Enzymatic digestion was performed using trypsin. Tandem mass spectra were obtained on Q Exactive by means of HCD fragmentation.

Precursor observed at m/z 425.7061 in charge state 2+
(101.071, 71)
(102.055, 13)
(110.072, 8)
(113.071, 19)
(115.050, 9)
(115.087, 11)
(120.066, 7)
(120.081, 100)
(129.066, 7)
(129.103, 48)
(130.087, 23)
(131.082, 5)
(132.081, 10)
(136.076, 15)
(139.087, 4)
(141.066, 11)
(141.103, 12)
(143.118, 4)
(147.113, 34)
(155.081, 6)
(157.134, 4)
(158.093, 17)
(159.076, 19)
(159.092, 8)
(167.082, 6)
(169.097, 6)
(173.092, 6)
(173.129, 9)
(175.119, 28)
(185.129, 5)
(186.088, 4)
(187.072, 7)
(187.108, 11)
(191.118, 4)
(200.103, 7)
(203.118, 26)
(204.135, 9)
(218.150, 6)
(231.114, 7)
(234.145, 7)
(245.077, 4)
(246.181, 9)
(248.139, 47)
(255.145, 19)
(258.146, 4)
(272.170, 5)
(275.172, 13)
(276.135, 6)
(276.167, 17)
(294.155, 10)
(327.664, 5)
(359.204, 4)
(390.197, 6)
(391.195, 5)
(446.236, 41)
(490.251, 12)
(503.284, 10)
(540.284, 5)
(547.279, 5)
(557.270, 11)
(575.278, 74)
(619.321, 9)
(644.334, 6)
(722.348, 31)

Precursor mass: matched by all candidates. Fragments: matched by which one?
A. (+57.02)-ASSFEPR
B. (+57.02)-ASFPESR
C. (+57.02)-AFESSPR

C, that is, (+57.02)-AFESSPR. Matches (b and y ions) = 4 for A, 4 for B and 8 for C.

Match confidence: 85%
Fragment assignments:
175.119 → y1
272.170 → y2
359.204 → y3
446.236 → y4
575.278 → y5
722.348 → y6
129.066 → b1
276.135 → b2
158.093 → y1-17
255.145 → y2-17
557.270 → y5-18
101.071 → a1
248.139 → a2
102.055 → immonium E
120.081 → immonium F